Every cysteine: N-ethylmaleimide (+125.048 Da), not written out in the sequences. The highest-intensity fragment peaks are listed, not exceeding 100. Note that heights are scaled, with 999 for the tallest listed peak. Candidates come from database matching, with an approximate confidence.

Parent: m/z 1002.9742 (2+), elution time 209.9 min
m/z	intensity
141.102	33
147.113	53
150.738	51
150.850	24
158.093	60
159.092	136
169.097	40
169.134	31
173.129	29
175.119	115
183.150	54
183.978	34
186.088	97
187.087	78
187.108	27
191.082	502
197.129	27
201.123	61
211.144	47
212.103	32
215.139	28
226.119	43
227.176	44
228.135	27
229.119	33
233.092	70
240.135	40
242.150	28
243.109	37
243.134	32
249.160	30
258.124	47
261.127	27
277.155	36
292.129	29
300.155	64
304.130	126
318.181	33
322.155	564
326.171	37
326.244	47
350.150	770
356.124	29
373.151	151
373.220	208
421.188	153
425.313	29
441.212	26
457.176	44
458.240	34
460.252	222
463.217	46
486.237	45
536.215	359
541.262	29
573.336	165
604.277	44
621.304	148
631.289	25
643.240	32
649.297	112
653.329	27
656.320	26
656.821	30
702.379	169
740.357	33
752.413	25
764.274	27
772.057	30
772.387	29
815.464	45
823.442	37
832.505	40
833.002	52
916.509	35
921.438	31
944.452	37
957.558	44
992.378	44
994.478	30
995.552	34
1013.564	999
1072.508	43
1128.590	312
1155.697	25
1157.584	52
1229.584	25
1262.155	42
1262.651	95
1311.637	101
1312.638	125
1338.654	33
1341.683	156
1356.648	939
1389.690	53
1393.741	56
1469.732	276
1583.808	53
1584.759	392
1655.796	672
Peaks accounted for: y1 = 175.119, y3 = 373.220, y4 = 460.252, y5 = 573.336, y6 = 702.379, y7 = 815.464, y8 = 916.509, y9 = 1013.564, y10 = 1128.590, y11 = 1356.648, y12 = 1469.732, y13 = 1584.759, y14 = 1655.796, y15 2+ = 921.438, b2 = 350.150, b3 = 421.188, b4 = 536.215, b5 = 649.297, b7 = 992.378, y1-NH3 = 158.093, y9-H2O = 995.552, b5-H2O = 631.289, a2 = 322.155, a5 = 621.304, int LS-CO = 173.129, int TL-H2O = 197.129, int LS = 201.123, int TL = 215.139, int DI = 229.119, int LE = 243.134, int WA = 258.124, int ADI = 300.155, int WAD = 373.151, int DIC = 457.176, int WADI = 486.237, imm. W = 159.092
Likeliest peptide: YWADICDPTLELSPTR
Posterior probability: 99%
Chemical formula: C90H133N21O29S
Precursor error: +2.0 ppm
Intensity explained: 69%
Precursor neutral mass: 2003.934 Da

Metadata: Organism of origin: Drosophila melanogaster. The study asks how the E3 ubiquitin ligase Hakai contributes to the m6A mRNA methyltransferase complex in Drosophila S2R+ cells. Proteome analyses compared Hakai-depleted cells with lacZ dsRNA control cells using SILAC forward and reverse label swaps, and label-free proteomes were acquired for control knockdowns. Experimental condition: strain: S2R+; material: cells; genotype: control knockdown (lacZ dsRNA). Proteins were digested with trypsin. The mass spectrometer used was Q Exactive Plus, with HCD as the fragmentation method.